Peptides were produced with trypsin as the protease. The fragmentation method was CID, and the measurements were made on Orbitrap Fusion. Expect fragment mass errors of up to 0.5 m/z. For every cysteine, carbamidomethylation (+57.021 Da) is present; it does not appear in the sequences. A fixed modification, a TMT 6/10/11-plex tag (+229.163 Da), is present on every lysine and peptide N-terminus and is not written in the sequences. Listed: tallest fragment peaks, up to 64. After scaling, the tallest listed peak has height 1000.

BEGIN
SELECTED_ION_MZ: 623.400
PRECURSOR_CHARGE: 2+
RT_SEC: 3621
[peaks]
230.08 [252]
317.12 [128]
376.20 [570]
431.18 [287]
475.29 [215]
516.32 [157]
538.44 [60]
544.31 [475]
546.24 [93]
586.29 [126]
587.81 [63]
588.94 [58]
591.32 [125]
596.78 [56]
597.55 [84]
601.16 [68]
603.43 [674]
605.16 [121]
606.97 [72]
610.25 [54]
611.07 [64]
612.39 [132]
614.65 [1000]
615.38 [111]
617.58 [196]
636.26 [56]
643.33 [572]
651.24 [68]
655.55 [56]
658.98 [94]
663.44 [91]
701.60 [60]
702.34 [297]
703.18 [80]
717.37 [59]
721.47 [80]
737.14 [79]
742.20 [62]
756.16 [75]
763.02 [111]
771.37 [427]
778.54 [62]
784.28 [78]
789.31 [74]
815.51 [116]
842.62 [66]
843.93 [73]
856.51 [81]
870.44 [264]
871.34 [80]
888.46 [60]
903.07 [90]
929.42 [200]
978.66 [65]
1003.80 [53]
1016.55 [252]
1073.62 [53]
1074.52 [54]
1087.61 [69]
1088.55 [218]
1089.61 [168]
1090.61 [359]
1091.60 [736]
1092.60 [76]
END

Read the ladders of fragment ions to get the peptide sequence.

The precursor appears at m/z 623.400 with charge 2+; its neutral mass is 1244.785 Da.

The y-ion series, read from the C-terminus, with a start of 19.018 (water plus a proton):
y1 376.20: +357.18 = K(+229.16)
y2 475.29: +99.09 = V
y3 603.43: +128.14 = Q
y4 702.34: +98.91 = V
y5 815.51: +113.17 = L/I
y6 929.42: +113.91 = N
From the last y ion to the intact peptide (MH+): 316.37 = S with the terminal +229.16

b ions read from the N-terminal end; the starting point is a proton (1.007):
b1 317.12: +316.11 = S with the terminal +229.16
b2 431.18: +114.06 = N
b3 544.31: +113.13 = L/I
b4 643.33: +99.02 = V
b5 771.37: +128.04 = Q
b6 870.44: +99.07 = V
Between the last b ion and the whole peptide (MH+ - H2O): 357.34 = K(+229.16)

Record: peptide SNLVQVK, matched; mass 1244.786 Da, calculated. These steps cannot tell L from I.

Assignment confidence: firm
Annotation: b1 at 317.12, y1 at 376.20, b2 at 431.18, y2 at 475.29, a3 at 516.32, b3 at 544.31, y3-17 at 586.29, y3 at 603.43, precursor-18^2+ at 614.65, b4 at 643.33, y4 at 702.34, y4 13C at 703.18, b5 at 771.37, y5 at 815.51, b6 at 870.44, b6 13C at 871.34, y6 at 929.42